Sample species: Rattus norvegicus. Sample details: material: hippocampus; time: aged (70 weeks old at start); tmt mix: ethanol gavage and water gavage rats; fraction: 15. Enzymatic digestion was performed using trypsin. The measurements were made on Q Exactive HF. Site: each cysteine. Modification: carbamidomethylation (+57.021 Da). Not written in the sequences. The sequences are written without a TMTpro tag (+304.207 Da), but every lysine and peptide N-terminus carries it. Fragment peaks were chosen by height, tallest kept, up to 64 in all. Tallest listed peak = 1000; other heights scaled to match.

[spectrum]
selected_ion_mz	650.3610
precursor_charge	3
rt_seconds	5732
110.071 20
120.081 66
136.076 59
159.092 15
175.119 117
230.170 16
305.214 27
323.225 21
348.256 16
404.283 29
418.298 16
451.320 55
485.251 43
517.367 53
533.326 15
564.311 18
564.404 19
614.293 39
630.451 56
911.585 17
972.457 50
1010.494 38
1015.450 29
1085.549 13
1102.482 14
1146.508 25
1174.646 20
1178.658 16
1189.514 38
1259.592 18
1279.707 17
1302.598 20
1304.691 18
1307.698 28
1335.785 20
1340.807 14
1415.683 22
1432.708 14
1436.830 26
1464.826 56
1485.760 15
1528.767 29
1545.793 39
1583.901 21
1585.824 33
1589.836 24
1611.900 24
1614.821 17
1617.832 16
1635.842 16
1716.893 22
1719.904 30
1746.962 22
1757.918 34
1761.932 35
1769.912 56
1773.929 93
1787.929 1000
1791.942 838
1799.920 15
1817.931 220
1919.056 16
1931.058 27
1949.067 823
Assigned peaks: 120.081 = imm. F, 136.076 = imm. Y, 175.119 = y1, 305.214 = tag ion, 404.283 = b1, 485.251 = y3, 517.367 = b2, 614.293 = y4, 630.451 = b3, 1015.450 = y8-NH3, 1102.482 = y9-NH3, 1189.514 = y10-NH3, 1302.598 = y11-NH3, 1335.785 = b10, 1415.683 = y12-NH3, 1432.708 = y12, 1436.830 = a11, 1464.826 = b11, 1528.767 = y13-NH3, 1545.793 = y13, 1583.901 = a12, 1611.900 = b12, 1949.067 = precursor
First choice: VLLLSSPGLEEFYR plus a sodium ion in place of a proton (+21.982 Da), site not determined, highly likely, 90%